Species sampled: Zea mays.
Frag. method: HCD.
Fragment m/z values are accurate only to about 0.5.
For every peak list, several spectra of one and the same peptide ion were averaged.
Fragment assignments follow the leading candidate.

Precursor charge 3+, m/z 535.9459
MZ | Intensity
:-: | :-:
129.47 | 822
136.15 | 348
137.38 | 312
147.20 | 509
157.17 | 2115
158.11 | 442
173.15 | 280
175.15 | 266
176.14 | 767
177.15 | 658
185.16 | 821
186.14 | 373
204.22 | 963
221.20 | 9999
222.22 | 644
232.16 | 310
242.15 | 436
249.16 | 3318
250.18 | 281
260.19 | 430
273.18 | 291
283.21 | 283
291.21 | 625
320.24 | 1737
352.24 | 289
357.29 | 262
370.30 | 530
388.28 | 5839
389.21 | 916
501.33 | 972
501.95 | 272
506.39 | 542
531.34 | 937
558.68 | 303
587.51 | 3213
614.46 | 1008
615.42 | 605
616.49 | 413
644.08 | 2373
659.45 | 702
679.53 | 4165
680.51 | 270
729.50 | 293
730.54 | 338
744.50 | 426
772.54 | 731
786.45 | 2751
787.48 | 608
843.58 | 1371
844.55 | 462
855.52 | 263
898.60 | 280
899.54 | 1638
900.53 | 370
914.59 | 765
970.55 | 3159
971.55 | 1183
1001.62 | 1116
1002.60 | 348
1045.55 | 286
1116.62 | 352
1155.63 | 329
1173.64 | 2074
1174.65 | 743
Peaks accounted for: 147.20 is y1, 204.22 is y2, 221.20 is a2, 249.16 is b2, 273.18 is y3-H2O, 291.21 is y3, 320.24 is b3, 370.30 is y4-H2O, 388.28 is y4, 389.21 is y4 iso1, 501.33 is y10 2+, 587.51 is y12 2+, 644.08 is y13 2+, 659.45 is y6, 679.53 is y14 2+, 730.54 is b15 2+, 772.54 is y7, 843.58 is y8, 844.55 is y8 iso1, 914.59 is y9, 1001.62 is y10, 1002.60 is y10 iso1, 1116.62 is y11, 1155.63 is y12-H2O, 1173.64 is y12, 1174.65 is y12 iso1
Possible identities: {"TFAIGDSAALRDPSGK": "99%"}
Calculated monoisotopic mass: 1604.8158 Da